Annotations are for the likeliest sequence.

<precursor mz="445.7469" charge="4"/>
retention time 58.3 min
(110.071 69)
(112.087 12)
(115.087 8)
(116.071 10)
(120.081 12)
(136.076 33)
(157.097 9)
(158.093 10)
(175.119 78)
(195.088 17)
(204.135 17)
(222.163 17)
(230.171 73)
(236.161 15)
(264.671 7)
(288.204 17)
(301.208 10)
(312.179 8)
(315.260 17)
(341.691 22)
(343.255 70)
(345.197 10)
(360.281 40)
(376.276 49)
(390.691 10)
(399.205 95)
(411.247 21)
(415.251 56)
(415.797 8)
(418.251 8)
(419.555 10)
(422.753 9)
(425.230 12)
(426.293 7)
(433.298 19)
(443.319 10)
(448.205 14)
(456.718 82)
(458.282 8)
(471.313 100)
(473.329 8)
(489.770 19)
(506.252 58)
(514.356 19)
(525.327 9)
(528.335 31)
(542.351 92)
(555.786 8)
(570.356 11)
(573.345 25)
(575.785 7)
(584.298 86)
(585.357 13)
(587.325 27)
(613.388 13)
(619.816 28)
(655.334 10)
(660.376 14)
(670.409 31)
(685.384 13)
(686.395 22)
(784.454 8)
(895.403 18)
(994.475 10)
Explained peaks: immonium H 110.071 | immonium R-NH3 112.087 | int(GV) 157.097 | y1-NH3 158.093 | y1 175.119 | whole tag 230.171 | y2 312.179 | a1 315.260 | y5++ 341.691 | b1 343.255 | y6-NH3++ 390.691 | y6++ 399.205 | y3 411.247 | a2 443.319 | y7-NH3++ 448.205 | y7++ 456.718 | b2 471.313 | y8++ 506.252 | a3 514.356 | b3-NH3 525.327 | b3 542.351 | y9++ 555.786 | y10-NH3++ 575.785 | y10++ 584.298 | b4 613.388 | y11++ 619.816 | y12++ 655.334 | b5 670.409 | y7-NH3 895.403 | y8-NH3 994.475
Sequences that fit:
1. [TMT6plex]-LQAAGVVN[Deamidated]DRDVHR (prob. 98%)
Modifications: a TMT 6/10/11-plex tag on the N-terminus and deamidation on N8
Elemental formula: C72[13C]4H127N24[15N]O24
Bond coverage: 12 of 13
Protein: Uncharacterized protein (Synpcc7942_1281, Q31NQ8)
Neutral mass: 1778.958 Da
Order taken from the database: R10-D11

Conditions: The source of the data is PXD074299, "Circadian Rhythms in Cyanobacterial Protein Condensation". Organism of origin: Synechococcus elongatus PCC 7942 = FACHB-805. Experimental condition: strain: PCC 7942; time: dawn; extract: soluble supernatant fraction. The sample was digested using trypsin. The spectra come from Orbitrap Fusion Lumos, and fragmentation was by HCD.